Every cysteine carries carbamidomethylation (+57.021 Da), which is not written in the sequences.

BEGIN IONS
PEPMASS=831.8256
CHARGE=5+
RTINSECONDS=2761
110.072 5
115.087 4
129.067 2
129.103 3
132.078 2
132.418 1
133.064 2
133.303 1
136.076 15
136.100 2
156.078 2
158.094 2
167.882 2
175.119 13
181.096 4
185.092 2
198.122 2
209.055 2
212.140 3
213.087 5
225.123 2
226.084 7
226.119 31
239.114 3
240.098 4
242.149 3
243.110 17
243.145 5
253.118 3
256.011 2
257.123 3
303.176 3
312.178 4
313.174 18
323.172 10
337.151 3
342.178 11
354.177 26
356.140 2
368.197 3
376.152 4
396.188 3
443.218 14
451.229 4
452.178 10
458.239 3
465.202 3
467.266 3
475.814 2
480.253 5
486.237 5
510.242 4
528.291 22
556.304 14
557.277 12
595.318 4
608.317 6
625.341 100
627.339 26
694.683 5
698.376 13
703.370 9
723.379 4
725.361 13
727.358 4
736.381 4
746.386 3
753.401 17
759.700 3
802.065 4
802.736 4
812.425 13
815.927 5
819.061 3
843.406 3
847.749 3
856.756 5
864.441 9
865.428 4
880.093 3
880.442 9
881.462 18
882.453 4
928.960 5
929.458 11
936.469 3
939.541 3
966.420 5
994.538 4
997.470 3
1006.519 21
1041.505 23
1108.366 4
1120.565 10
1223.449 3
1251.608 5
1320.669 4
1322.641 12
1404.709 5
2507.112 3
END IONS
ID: LSDHPPTLPLQQHQHQPQPPQ(+0.98)YAPAPQQLQQPPQQR, less likely; LSDHPPTLPLQQHQHQPQ(+0.98)PPQYAPAPQQLQQPPQQR, less likely; LSDHPPTLPLQQHQHQ(+0.98)PQPPQYAPAPQQLQQPPQQR, less likely; LSDHPPTLPLQQHQHQPQPPQYAPAPQQ(+0.98)LQQPPQQR, less likely
The site of the modification is ambiguous.
Precursor neutral mass: 4154.092 Da
Matched peaks, taking the likeliest candidate: 110.072 [Imm-H]; 136.076 [Imm-Y]; 158.094 [y(1)-NH3]; 175.119 [y(1)]; 303.176 [y(2)]; 313.174 [y(5)++]; 323.172 [int. PQP]; 354.177 [int. QPQ]; 451.229 [int. QPQP]; 528.291 [y(4)]; 595.318 [int. PQQLQ]; 608.317 [y(5)-NH3]; 625.341 [y(5)]; 723.379 [int. PQQLQQ]; 727.358 [b(19)+++]; 736.381 [y(6)-NH3]; 753.401 [y(6)]; 802.736 [b(21)+++]; 864.441 [y(7)-NH3]; 865.428 [b(15)++]; 881.462 [y(7)]; 929.458 [b(16)++]; 994.538 [y(8)]; 1320.669 [b(23)++]; 1404.709 [b(25)++]

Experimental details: The sample material stems from Homo sapiens. Digestion: trypsin. Fragmentation was carried out by HCD.